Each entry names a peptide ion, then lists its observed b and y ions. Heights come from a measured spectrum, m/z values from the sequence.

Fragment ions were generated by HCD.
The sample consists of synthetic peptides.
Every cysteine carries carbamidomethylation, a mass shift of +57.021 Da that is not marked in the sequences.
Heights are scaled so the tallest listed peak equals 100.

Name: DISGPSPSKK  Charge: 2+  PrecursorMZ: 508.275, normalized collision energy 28
[
147.113;5.4 y(1)
229.118;37.3 b(2)
316.150;5.2 b(3)
322.192;3.7 y(6)++
350.703;5.7 y(7)++
373.172;4.6 b(4)
394.219;59.1 y(8)++
450.761;15.1 y(9)++
459.293;5.1 y(4)
643.377;17.3 y(6)
700.399;30.1 y(7)
787.431;100.0 y(8)
]

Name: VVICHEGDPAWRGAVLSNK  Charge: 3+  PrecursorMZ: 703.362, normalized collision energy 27
[
147.113;7.9 y(1)
199.144;11.5 b(2)
261.156;3.6 y(2)
312.228;4.0 b(3)
348.188;3.3 y(3)
461.272;2.7 y(4)
599.838;100.0 y(11)++
609.318;2.0 b(5)
685.862;6.8 y(13)++
750.384;8.2 y(14)++
774.872;3.9 b(14)++
795.382;1.3 b(7)
818.913;16.1 y(15)++
824.407;8.4 b(15)++
880.949;4.8 b(16)++
898.928;16.5 y(16)++
910.409;38.3 b(8)
924.465;4.5 b(17)++
955.471;10.7 y(17)++
981.486;4.7 b(18)++
1198.669;4.8 y(11)
]

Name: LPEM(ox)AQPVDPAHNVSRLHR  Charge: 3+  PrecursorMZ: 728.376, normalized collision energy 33
[
175.119;11.2 y(1)
211.144;7.8 b(2)
340.187;1.9 b(3)
487.222;1.9 b(4)
558.259;1.5 b(5)
593.831;100.0 y(10)++
686.318;7.9 b(6)
749.405;68.9 y(13)++
813.435;8.0 y(14)++
848.953;20.9 y(15)++
922.471;5.8 y(16)++
986.992;5.8 y(17)++
997.466;5.3 b(9)
]

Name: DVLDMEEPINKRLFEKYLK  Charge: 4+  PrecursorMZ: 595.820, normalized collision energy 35
[
147.113;29.7 y(1)
215.103;100.0 b(2)
260.197;20.0 y(2)
328.187;7.4 b(3)
423.260;12.1 y(3)
443.214;4.3 b(4)
516.980;14.3 y(12)+++
548.829;1.3 y(8)++
551.355;6.0 y(4)
559.994;1.7 y(13)+++
603.009;4.3 y(14)+++
612.877;2.1 y(9)++
646.689;27.4 y(15)+++
669.898;8.1 y(10)++
685.031;29.6 y(16)+++
722.726;29.4 y(17)+++
726.440;5.0 y(11)++
774.967;92.2 y(12)++
827.466;1.4 y(6)
839.488;36.1 y(13)++
904.009;41.1 y(14)++
940.550;1.4 y(7)
969.529;27.7 y(15)++
1027.043;21.6 y(16)++
1096.651;1.0 y(8)
]

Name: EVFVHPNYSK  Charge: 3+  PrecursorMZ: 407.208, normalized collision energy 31
[
147.113;11.6 y(1)
229.118;1.8 b(2)
234.145;8.4 y(2)
304.656;11.3 y(5)++
373.185;48.5 y(6)++
397.208;11.4 y(3)
422.719;13.1 y(7)++
496.253;14.1 y(8)++
511.251;15.6 y(4)
608.304;100.0 y(5)
745.363;16.4 y(6)
844.431;1.4 y(7)
]

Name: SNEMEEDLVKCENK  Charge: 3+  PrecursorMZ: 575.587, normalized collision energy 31
[
147.113;8.7 y(1)
202.082;53.7 b(2)
261.156;16.4 y(2)
331.125;17.5 b(3)
339.666;4.1 y(5)++
389.200;4.5 y(6)++
390.198;3.7 y(3)
445.742;9.4 y(7)++
503.255;13.4 y(8)++
550.229;27.0 y(4)
567.777;36.3 y(9)++
632.298;100.0 y(10)++
678.324;39.3 y(5)
697.818;81.1 y(11)++
762.339;58.7 y(12)++
777.392;22.1 y(6)
819.361;4.1 y(13)++
890.476;10.9 y(7)
1005.503;14.8 y(8)
1134.546;12.3 y(9)
1263.589;7.3 y(10)
]

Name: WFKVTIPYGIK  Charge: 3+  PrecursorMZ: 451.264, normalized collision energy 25
[
147.113;3.1 y(1)
260.197;0.7 y(2)
281.163;0.1 b(4)++
289.171;73.5 y(5)++
317.218;8.2 y(3)
331.687;3.2 b(5)++
334.155;2.3 b(2)
345.713;1.2 y(6)++
388.229;2.1 b(6)++
436.755;0.3 b(7)++
445.771;0.9 y(8)++
462.250;1.4 b(3)
480.282;12.6 y(4)
509.818;2.6 y(9)++
561.318;2.8 b(4)
577.334;100.0 y(5)
583.353;8.1 y(10)++
603.340;0.2 b(10)++
662.366;21.8 b(5)
690.419;2.8 y(6)
775.450;7.6 b(6)
791.466;3.0 y(7)
872.503;0.1 b(7)
890.535;3.9 y(8)
1092.588;0.1 b(9)
]

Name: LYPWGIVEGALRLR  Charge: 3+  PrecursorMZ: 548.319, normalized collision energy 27
[
175.119;0.6 y(1)
277.155;6.2 b(2)
343.227;1.6 y(6)++
374.207;0.2 b(3)
407.748;0.4 y(7)++
457.283;2.1 y(8)++
513.825;1.4 y(9)++
542.335;24.1 y(10)++
635.375;17.9 y(11)++
683.901;100.0 y(12)++
685.447;0.9 y(6)
765.433;2.1 y(13)++
814.489;0.2 y(7)
913.558;0.2 y(8)
1083.663;0.1 y(10)
]

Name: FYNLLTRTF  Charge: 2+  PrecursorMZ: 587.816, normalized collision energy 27
[
166.086;3.2 y(1)
267.134;5.5 y(2)
311.139;25.7 b(2)
423.235;9.2 y(3)
425.182;33.7 b(3)
432.751;1.0 y(7)++
454.753;1.1 b(7)++
505.277;1.0 b(8)++
514.282;2.0 y(8)++
524.283;41.7 y(4)
538.266;9.0 b(4)
637.367;63.3 y(5)
651.350;2.5 b(5)
750.451;33.3 y(6)
752.398;0.7 b(6)
864.494;100.0 y(7)
908.499;6.0 b(7)
1009.547;2.3 b(8)
1027.557;11.8 y(8)
]

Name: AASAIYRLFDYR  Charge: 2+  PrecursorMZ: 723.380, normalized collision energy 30
[
143.081;1.0 b(2)
175.119;4.7 y(1)
230.114;1.0 b(3)
301.151;1.6 b(4)
338.182;100.0 y(2)
414.235;1.1 b(5)
600.278;0.9 y(4)
652.343;0.4 y(10)++
713.362;2.0 y(5)
733.399;1.2 b(7)
846.483;0.3 b(8)
993.552;1.3 b(9)
1108.579;83.9 b(10)
1271.642;2.1 b(11)
]

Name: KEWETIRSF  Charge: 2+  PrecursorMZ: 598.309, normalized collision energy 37
[
166.086;5.3 y(1)
253.118;2.7 y(2)
258.145;8.9 b(2)
409.219;7.7 y(3)
444.224;3.3 b(3)
469.740;0.3 y(7)++
472.253;1.9 b(7)++
515.769;1.1 b(8)++
522.303;10.2 y(4)
573.267;1.3 b(4)
623.351;37.9 y(5)
674.314;0.8 b(5)
752.394;42.0 y(6)
787.398;1.1 b(6)
938.473;100.0 y(7)
1067.516;60.6 y(8)
]

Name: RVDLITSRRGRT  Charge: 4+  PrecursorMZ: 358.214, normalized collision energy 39
[
120.066;1.1 y(1)
186.106;0.4 b(3)++
215.802;0.2 y(5)+++
244.812;0.9 y(6)+++
245.148;0.8 y(4)++
256.177;12.2 b(2)
276.167;0.8 y(2)
278.495;0.2 y(7)+++
316.190;1.9 y(8)+++
323.199;0.4 y(5)++
333.188;3.2 y(3)
353.884;2.4 y(9)+++
366.715;5.2 y(6)++
371.204;100.0 b(3)
385.563;0.3 b(10)+++
417.239;1.5 y(7)++
425.249;0.8 y(11)+++
471.280;2.1 b(8)++
473.781;0.3 y(8)++
484.288;12.1 b(4)
489.289;0.3 y(4)
530.323;0.3 y(9)++
549.331;0.3 b(9)++
577.841;0.2 b(10)++
587.836;0.2 y(10)++
637.370;0.5 y(11)++
785.452;0.1 b(7)
]